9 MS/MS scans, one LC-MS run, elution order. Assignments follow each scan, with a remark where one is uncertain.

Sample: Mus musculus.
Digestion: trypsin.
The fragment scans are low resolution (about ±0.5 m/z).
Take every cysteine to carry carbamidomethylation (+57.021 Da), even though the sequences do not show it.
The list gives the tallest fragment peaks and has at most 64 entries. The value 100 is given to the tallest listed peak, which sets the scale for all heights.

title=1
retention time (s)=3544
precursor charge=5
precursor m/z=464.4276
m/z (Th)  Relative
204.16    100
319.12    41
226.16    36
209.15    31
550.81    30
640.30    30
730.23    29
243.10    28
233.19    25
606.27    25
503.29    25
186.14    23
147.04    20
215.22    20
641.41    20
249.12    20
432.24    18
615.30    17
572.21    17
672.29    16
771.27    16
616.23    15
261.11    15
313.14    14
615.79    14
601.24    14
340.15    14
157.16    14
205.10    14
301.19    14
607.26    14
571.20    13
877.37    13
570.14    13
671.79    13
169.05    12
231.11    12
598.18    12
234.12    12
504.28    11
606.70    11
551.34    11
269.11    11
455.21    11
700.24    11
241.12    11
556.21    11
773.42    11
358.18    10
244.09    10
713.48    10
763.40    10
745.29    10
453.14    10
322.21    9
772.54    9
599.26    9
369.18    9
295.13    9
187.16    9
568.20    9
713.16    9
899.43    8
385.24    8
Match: VNKDNEEFLESNKMHAIN[Deamidated]GK
How sure: 0.98
Peak labels: 147.04 [y1]; 186.14 [a2 or y2-H2O]; 204.16 [y2]; 319.12 [y3]; 432.24 [y4]; 503.29 [y5]; 550.81 [y10++]; 571.20 [b5]; 615.30 [y11++]; 640.30 [y6]; 671.79 [y12++]; 700.24 [b6]; 745.29 [y13++]; 771.27 [y7]; 899.43 [y8]

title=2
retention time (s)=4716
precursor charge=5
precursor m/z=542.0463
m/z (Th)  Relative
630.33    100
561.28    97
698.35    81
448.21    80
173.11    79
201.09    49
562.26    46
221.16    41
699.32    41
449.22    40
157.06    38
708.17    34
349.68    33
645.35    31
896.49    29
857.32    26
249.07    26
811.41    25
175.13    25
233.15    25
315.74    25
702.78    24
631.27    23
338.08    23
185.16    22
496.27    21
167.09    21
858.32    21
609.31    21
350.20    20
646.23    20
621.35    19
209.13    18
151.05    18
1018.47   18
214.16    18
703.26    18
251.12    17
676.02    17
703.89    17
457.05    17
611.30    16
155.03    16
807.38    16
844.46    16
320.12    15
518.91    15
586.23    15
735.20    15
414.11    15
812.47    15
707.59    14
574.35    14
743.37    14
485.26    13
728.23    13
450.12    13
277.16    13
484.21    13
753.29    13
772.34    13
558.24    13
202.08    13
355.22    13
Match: TM[Oxidation]EAHPYSTMHN[Deamidated]SNNYLHLSVSR
How sure: 0.55
Other candidates: TM[Oxidation]EAHPYSTMHNSN[Deamidated]NYLHLSVSR (confidence 0.15); TMEAHPYSTM[Oxidation]HN[Deamidated]SNNYLHLSVSR (confidence 0.10); TM[Oxidation]EAHPYSTMHNSNN[Deamidated]YLHLSVSR (confidence 0.10)
Peak labels (top candidate): 157.06 [y1-H2O]; 175.13 [y1]; 221.16 [a2]; 249.07 [b2]; 349.68 [y6++]; 448.21 [y4]; 558.24 [a5 or y14+++]; 561.28 [y5]; 562.26 [y5 iso1]; 586.23 [b5]; 645.35 [y11++]; 698.35 [y6]; 699.32 [y6 iso1]; 702.78 [y12++]; 811.41 [y7]; 812.47 [y7 iso1]

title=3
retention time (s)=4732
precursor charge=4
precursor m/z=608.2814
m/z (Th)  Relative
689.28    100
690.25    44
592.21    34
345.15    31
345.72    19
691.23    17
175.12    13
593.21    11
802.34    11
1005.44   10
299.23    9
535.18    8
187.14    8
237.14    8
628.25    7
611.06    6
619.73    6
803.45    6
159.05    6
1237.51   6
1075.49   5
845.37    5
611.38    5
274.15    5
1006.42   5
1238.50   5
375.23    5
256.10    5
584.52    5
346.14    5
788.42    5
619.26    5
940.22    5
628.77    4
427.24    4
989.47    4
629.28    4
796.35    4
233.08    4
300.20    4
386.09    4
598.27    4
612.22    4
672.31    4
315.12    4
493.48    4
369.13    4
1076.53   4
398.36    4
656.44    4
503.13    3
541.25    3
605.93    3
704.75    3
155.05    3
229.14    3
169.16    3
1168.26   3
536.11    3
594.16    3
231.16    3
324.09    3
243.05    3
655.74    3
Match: KAVQNSCGCYSVSSVLPGCAER isolated at M+1
How sure: 0.99
Peak labels: 175.12 [y1]; 299.23 [b3]; 345.15 [y6++]; 375.23 [y3]; 427.24 [b4]; 535.18 [y4]; 536.11 [y4 iso1]; 541.25 [b5]; 592.21 [y5]; 593.21 [y5 iso1]; 611.38 [b6-NH3]; 689.28 [y6]; 690.25 [y6 iso1]; 788.42 [b7]; 802.34 [y7]; 803.45 [y7 iso1]; 845.37 [b8]; 1005.44 [b9]; 1006.42 [b9 iso1]; 1075.49 [y10]; 1076.53 [y10 iso1]; 1237.51 [b11-H2O]

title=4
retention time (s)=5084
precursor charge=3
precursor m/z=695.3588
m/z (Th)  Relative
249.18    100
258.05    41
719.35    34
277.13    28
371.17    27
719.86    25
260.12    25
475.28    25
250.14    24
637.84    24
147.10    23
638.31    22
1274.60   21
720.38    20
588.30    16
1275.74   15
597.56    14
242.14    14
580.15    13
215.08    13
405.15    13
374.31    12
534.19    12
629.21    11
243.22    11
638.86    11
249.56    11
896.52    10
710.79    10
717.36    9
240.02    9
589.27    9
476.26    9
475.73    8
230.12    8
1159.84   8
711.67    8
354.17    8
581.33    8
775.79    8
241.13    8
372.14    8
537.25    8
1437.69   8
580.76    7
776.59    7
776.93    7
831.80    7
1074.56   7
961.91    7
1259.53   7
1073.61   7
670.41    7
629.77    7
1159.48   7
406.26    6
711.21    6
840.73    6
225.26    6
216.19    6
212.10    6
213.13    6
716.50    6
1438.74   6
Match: YLQEIYNSN[Deamidated]NQKITNLK
How sure: 0.40
Other candidates: YLQEIYNSNN[Deamidated]QKITNLK (confidence 0.35); YLQEIYNSNNQ[Deamidated]KITNLK (confidence 0.10); YLQEIYN[Deamidated]SNNQKITNLK (confidence 0.05)
Peak labels (top candidate): 147.10 [y1]; 242.14 [y2-H2O]; 249.18 [a2]; 260.12 [y2]; 277.13 [b2]; 374.31 [y3]; 405.15 [b3]; 475.28 [y4]; 534.19 [b4]; 537.25 [y9++]; 580.76 [y10++]; 588.30 [y5]; 637.84 [y11++]; 710.79 [y12-NH3++ or y12-H2O++]; 716.50 [y6]; 719.35 [y12++]; 775.79 [y13++]; 1073.61 [y9]; 1274.60 [y11]; 1275.74 [y11 iso1]; 1437.69 [y12]; 1438.74 [y12 iso1]

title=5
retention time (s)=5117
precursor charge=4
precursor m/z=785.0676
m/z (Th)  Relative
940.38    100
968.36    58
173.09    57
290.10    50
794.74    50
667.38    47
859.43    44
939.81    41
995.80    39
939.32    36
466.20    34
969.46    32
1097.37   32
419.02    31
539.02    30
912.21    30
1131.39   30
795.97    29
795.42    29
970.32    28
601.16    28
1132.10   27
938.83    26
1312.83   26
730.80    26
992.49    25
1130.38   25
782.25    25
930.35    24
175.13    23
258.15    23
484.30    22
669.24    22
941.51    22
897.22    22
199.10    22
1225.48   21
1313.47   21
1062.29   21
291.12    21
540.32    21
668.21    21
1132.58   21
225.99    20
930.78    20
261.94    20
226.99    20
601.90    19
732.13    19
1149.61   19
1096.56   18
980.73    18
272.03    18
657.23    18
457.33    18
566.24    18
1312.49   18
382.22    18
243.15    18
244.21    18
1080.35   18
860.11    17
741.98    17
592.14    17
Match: STCHNQNSMSICEEFSQQ[Deamidated]ADDKGCFR
How sure: 0.55
Other candidates: STCHNQNSMSICEEFSQ[Deamidated]QADDKGCFR (confidence 0.40)
Peak labels (top candidate): 175.13 [y1]; 539.02 [y4]; 667.38 [y5]; 668.21 [y5 iso1]; 782.25 [y6]; 794.74 [y13++]; 859.43 [y14++]; 897.22 [y7]; 912.21 [b8-NH3]; 930.35 [y15-H2O++ or y23+++]; 939.81 [y15++]; 968.36 [y8]; 969.46 [y8 iso1]; 995.80 [y16++]; 1080.35 [y9-NH3]; 1097.37 [y9]; 1130.38 [b10-NH3]; 1225.48 [y10]; 1312.49 [y11]

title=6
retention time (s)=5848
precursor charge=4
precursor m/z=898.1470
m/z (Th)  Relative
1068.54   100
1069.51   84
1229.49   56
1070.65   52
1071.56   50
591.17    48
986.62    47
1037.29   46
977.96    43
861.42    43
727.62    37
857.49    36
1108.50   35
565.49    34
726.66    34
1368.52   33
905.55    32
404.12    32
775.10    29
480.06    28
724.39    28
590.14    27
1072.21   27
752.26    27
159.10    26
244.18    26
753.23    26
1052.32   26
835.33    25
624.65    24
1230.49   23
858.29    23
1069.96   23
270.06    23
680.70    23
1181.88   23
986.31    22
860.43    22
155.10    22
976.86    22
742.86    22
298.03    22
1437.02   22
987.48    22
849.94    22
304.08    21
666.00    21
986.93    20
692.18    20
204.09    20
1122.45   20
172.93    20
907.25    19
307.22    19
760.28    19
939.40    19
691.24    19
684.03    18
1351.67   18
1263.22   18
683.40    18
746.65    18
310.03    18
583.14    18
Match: YCRPNGLWDGETAVCDN[Deamidated]GASHCPNPGISVGTAR
How sure: 0.50
Other candidates: YCRPNGLWDGETAVCDNGASHCPN[Deamidated]PGISVGTAR (confidence 0.20)
Peak labels (top candidate): 159.10 [W immonium]; 404.12 [y4]; 480.06 [b3]; 590.14 [y6]; 683.40 [y13++]; 691.24 [b5]; 760.28 [y8]; 857.49 [y9]; 861.42 [b7]; 905.55 [y18++]; 986.31 [y19++]; 1068.54 [y11]; 1181.88 [b21++]; 1263.22 [y25-H2O++]

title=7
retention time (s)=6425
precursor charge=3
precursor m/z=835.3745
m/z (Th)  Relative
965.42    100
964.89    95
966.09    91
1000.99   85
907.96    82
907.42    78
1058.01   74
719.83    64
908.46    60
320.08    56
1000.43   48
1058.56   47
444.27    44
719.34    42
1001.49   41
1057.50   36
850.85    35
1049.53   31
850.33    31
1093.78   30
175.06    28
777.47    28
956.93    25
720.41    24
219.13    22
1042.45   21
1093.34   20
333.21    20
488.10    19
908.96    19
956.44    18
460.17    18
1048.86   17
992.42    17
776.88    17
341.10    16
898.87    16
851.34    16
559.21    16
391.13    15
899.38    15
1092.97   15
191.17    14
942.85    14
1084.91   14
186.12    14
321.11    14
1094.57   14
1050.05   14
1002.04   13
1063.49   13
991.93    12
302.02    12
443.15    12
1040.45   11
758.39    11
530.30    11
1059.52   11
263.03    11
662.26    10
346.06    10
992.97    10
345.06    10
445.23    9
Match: GDFANAN[Deamidated]NFDNTYGQVSEDLRR
How sure: 0.45
Other candidates: GDFANANN[Deamidated]FDNTYGQVSEDLRR (confidence 0.25); GDFANANNFDN[Deamidated]TYGQVSEDLRR (confidence 0.15)
Peak labels (top candidate): 175.06 [y1]; 302.02 [b3-H2O]; 320.08 [b3]; 391.13 [b4]; 444.27 [y3]; 445.23 [y3 iso1]; 488.10 [b5-NH3]; 530.30 [y9++]; 559.21 [y4]; 662.26 [y11++]; 719.83 [y12++]; 758.39 [y6-NH3]; 776.88 [y13++]; 850.85 [y14++]; 907.42 [y15++]; 965.42 [y16++]; 1000.43 [y17++]; 1042.45 [y9-NH3]; 1057.50 [y18++]; 1093.34 [y19++]

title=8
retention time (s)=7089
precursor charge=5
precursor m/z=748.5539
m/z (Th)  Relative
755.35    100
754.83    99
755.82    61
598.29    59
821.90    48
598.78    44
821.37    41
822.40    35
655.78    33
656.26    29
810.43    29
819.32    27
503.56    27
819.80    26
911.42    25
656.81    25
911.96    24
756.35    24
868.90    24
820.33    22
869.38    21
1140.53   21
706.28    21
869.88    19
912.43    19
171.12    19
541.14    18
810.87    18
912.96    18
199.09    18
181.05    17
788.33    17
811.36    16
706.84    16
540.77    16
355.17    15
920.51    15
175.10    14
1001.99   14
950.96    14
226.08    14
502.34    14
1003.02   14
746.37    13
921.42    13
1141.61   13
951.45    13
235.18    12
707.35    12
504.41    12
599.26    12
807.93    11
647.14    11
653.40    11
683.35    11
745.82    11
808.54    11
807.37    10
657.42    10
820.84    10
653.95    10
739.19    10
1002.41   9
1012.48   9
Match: KLCMAALSHQPQEFPTYVEPTN[Deamidated]DEICEAFRR
How sure: 0.98
Peak labels: 175.10 [y1]; 540.77 [y8++]; 598.29 [y9++]; 655.78 [y10++]; 683.35 [b12++]; 754.83 [y12++]; 788.33 [b7]; 821.37 [b14++ or y6-NH3]; 920.51 [b16++]; 951.45 [y7]; 1001.99 [b17++]; 1012.48 [b9]; 1140.53 [b10]; 1141.61 [b10 iso1]

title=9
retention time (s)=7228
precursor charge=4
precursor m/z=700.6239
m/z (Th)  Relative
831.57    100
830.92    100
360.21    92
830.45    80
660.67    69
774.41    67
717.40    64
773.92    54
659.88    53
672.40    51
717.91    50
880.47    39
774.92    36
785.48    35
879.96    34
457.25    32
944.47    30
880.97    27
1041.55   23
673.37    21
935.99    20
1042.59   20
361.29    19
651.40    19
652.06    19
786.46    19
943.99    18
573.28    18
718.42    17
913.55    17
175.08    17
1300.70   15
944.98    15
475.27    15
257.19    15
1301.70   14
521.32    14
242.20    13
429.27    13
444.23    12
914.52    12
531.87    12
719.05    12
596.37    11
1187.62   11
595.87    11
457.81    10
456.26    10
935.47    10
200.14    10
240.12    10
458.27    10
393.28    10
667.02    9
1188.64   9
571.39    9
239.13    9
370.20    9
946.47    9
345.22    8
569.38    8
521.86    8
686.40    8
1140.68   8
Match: TDKVEVLQQVLLDQQVQFGRN[Deamidated]GQR
How sure: 0.95
Peak labels: 175.08 [y1]; 345.22 [b3]; 360.21 [y3]; 361.29 [y3 iso1]; 393.28 [b7++]; 444.23 [b4]; 457.25 [y4-H2O or b8++]; 475.27 [y4]; 521.32 [b9++]; 531.87 [y9++]; 573.28 [b5]; 595.87 [y10++]; 659.88 [y11++]; 672.40 [b6]; 673.37 [b6 iso1]; 717.40 [y12++]; 773.92 [y13++]; 785.48 [b7]; 786.46 [b7 iso1]; 830.92 [y14++]; 880.47 [y15++]; 913.55 [b8]; 914.52 [b8 iso1]; 944.47 [y16++]; 946.47 [y8-NH3]; 1041.55 [b9]; 1042.59 [b9 iso1]; 1140.68 [b10]; 1300.70 [y11-H2O]; 1301.70 [y11-H2O iso1]